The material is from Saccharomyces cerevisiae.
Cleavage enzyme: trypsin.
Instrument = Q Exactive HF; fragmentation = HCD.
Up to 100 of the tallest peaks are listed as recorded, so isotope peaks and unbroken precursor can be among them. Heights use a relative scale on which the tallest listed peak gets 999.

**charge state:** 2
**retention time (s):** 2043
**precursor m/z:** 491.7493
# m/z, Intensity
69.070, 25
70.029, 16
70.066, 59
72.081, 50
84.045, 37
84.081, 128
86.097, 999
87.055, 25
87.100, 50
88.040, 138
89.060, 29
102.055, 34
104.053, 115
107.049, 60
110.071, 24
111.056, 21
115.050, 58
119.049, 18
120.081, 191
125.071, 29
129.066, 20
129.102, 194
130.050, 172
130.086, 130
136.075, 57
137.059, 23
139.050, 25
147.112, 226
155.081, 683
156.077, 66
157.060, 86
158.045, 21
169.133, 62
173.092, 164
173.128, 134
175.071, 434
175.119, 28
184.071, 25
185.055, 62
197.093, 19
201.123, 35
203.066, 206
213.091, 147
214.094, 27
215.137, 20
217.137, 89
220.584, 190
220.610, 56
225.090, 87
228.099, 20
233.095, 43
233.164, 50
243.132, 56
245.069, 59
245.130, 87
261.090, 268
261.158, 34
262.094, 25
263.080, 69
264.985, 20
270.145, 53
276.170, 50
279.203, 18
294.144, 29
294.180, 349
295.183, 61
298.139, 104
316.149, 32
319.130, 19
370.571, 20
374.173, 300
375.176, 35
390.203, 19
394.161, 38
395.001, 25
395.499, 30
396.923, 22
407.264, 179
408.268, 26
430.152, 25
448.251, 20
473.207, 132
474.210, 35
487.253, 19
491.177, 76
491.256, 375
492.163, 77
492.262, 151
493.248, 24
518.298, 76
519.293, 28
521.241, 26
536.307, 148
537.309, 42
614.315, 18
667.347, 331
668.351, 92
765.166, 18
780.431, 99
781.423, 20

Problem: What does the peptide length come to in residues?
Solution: The peptide is 8 residues long.

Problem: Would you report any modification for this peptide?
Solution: None.

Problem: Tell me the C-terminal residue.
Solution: Lysine, K.

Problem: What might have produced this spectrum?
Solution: DSLMELFK (prob. 99%)

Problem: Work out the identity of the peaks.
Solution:
84.045 → imm(E-18)
84.081 → imm(K-17)
86.097 → imm(L/I)
87.100 → imm(L/I) isotope
88.040 → a1
102.055 → imm(E)
104.053 → imm(M)
120.081 → imm(F)
129.102 → y1-18
130.086 → y1-17
147.112 → y1
173.128 → SL-28 internal
175.071 → a2
185.055 → b2-18
201.123 → SL internal
203.066 → b2
215.137 → EL-28 internal
217.137 → LM-28 internal
233.095 → ME-28 internal
233.164 → LF-28 internal
243.132 → EL internal
245.130 → LM internal
261.090 → ME internal
261.158 → LF internal
262.094 → ME internal isotope
276.170 → y2-18
294.180 → y2
295.183 → y2 isotope
298.139 → b3-18
316.149 → b3
374.173 → LME internal
375.176 → LME internal isotope
390.203 → ELF internal
407.264 → y3
408.268 → y3 isotope
487.253 → LMEL internal
518.298 → y4-18
521.241 → MELF internal
536.307 → y4
537.309 → y4 isotope
667.347 → y5
668.351 → y5 isotope
780.431 → y6

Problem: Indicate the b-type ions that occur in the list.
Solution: b2 and b3.

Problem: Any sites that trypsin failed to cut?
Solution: There are none.

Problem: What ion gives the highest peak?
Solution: The signal at m/z 86.097 corresponds to imm(L/I), namely the immonium ion of leucine or isoleucine.

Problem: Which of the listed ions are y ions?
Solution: y1, y2, y3, y4, y5 and y6.